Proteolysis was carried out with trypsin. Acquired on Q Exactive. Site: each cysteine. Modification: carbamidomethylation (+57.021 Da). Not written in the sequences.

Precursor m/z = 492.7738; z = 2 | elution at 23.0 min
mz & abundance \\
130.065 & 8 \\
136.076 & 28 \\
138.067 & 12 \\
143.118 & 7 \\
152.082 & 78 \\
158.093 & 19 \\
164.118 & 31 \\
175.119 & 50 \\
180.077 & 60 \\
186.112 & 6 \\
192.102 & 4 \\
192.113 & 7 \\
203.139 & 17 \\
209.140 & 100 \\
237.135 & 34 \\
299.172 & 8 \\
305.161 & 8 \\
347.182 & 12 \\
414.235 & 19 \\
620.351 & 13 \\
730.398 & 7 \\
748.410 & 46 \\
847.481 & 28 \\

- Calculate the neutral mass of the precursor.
  From (m/z − 1.00728) × 2 we get 983.533 Da.

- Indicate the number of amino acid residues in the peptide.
  Residues: 8.

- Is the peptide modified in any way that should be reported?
  None.

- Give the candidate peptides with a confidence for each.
  HVQGIQFR
Confidence: almost certain, 99%
Lower-ranked matches: none found

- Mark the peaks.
  - 158.093: y_1-NH3
- 175.119: y_1
- 209.140: a_2
- 237.135: b_2
- 299.172: int. QGI
- 305.161: y_2-NH3
- 347.182: b_3-H2O
- 620.351: y_5
- 748.410: y_6
- 847.481: y_7

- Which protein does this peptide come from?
  Glycogen debranching enzyme (AGL, A8BQB4), residues 1212 to 1219.

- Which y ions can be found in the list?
  y1, y5, y6 and y7.

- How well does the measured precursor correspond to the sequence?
  The error is +3.0 ppm, given a calculated m/z of 492.7723.